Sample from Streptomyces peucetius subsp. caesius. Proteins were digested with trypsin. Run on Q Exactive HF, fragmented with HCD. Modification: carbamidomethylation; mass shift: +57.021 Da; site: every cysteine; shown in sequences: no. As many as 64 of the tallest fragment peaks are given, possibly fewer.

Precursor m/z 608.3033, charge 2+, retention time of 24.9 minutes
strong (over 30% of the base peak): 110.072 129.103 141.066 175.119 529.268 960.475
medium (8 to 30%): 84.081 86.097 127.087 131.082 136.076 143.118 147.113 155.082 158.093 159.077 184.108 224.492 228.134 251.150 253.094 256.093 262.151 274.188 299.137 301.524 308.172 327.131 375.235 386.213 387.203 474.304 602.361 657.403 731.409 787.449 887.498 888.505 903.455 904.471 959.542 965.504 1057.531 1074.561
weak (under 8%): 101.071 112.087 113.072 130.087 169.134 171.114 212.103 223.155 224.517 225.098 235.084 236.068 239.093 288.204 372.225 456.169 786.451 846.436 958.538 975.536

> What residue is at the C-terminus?
Arginine (R)

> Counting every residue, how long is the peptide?
The peptide is 12 residues long.

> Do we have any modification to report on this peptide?
No modifications to list.

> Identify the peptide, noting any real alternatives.
SAPGGDEQVLSR
Estimated confidence: firm, 99%
Competing matches: -

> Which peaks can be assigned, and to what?
immonium L/I: 86.097
immonium Q: 101.071
immonium R-NH3: 112.087
internal PG-CO: 127.087
a2+: 131.082
b2-H2O+: 141.066
internal PG: 155.082
y1-NH3+: 158.093
b2+: 159.077
y1+: 175.119
internal PGG: 212.103
a3+: 228.134
y2+: 262.151
internal PGGD: 327.131
y3+: 375.235
y4+: 474.304
y10++: 529.268
y5+: 602.361
y6+: 731.409
y7+: 846.436
y8+: 903.455
y9+: 960.475
y10+: 1057.531

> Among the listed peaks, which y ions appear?
y1, y2, y3, y4, y5, y6, y7, y8, y9 and y10.

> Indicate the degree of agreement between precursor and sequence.
Against the calculated m/z of 608.3018, the error is +2.4 ppm.

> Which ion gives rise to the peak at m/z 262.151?
Ion: y2+. m/z: 262.151. Corresponds to the last 2 residues (SR), charge 1+.